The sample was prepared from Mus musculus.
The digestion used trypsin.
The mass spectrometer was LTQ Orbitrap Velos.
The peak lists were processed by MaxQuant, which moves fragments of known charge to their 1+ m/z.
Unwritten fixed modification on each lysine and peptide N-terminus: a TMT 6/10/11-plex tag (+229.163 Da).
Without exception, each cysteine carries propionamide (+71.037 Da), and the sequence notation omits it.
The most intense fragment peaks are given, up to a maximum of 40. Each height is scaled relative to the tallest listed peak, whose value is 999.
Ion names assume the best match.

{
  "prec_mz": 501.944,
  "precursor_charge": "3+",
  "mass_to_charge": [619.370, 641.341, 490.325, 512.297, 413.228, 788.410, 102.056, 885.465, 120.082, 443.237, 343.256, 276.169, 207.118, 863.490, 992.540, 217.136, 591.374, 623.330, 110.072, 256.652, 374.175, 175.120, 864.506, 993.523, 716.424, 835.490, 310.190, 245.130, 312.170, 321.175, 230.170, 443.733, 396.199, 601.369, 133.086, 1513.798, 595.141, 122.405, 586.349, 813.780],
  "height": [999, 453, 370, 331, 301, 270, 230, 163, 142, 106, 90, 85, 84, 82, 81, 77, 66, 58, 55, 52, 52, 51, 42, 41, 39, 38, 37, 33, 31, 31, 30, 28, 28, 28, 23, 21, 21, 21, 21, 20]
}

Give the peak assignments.
175.120 -> y1; 276.169 -> y2; 413.228 -> y3; 207.118 -> y3++; 512.297 -> y4; 256.652 -> y4++; 641.341 -> y5; 321.175 -> y5++; 788.410 -> y6; 885.465 -> y7; 443.237 -> y7++; 343.256 -> b1; 490.325 -> b2; 619.370 -> b3; 716.424 -> b4; 863.490 -> b5; 992.540 -> b6; 396.199 -> y3-NH3; 623.330 -> y5-H2O; 312.170 -> y5-H2O++; 591.374 -> a3; 217.136 -> int(PF-CO); 245.130 -> int(PF); 374.175 -> int(FEP); 102.056 -> Imm-E; 110.072 -> Imm-H; 120.082 -> Imm-F; 230.170 -> cleaved tag

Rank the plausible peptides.
1. LFEPFEVHTR - high

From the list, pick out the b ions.
b1, b2, b3, b4, b5 and b6.

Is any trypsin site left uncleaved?
Missed cleavages: none.